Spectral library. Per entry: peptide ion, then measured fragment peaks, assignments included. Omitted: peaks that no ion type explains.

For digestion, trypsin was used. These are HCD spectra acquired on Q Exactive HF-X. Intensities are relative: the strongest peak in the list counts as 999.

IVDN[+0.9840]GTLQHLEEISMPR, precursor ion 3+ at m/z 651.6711
175.121	194	y(1)
185.167	999	a(2)
213.163	347	b(2)
272.175	208	y(2)
490.253	106	y(4)
755.898	233	y(13)(2+)
813.410	251	y(14)(2+)
861.424	158	y(7)
870.926	694	y(15)(2+)
920.459	169	y(16)(2+)
974.510	165	y(8)
1111.572	219	y(9)
Chance of being right: 99%

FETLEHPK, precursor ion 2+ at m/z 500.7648
102.057	124	imm(E)
110.073	114	imm(H)
120.083	999	imm(F)
129.104	139	y(1)-H2O
130.088	59	y(1)-NH3
147.115	133	y(1)
226.158	43	y(2)-H2O
244.169	254	y(2)
249.127	614	a(2)
277.122	295	b(2)
378.171	44	b(3)
380.199	53	LEH internal
381.230	106	y(3)
418.226	51	y(7)-H2O(2+)
481.246	178	TLEH internal
491.759	44	prec-H2O(2+)
492.263	47	y(4)-H2O
510.274	103	y(4)
623.359	114	y(5)
724.408	577	y(6)
835.441	71	y(7)-H2O
853.452	137	y(7)
Chance of being right: 99%

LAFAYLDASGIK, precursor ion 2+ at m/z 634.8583
120.083	999	imm(F)
129.104	84	y(1)-H2O
130.088	41	y(1)-NH3
136.078	245	imm(Y)
147.115	83	y(1)
157.136	411	a(2)
185.131	475	b(2)
191.120	275	AF-CO internal
219.116	256	AF internal
235.111	31	AY internal
249.163	51	YL-CO internal
277.158	30	YL internal
290.153	75	AFA internal
317.222	79	y(3)
332.201	267	b(3)
348.197	45	AYL internal
382.181	63	FAY internal
404.256	116	y(4)
433.740	32	y(8)(2+)
475.294	205	y(5)
590.323	284	y(6)
703.407	389	y(7)
865.464	72	b(8)
866.472	725	y(8)
937.510	501	y(9)
952.497	252	b(9)
1084.581	324	y(10)
1155.615	122	y(11)
Chance of being right: 99%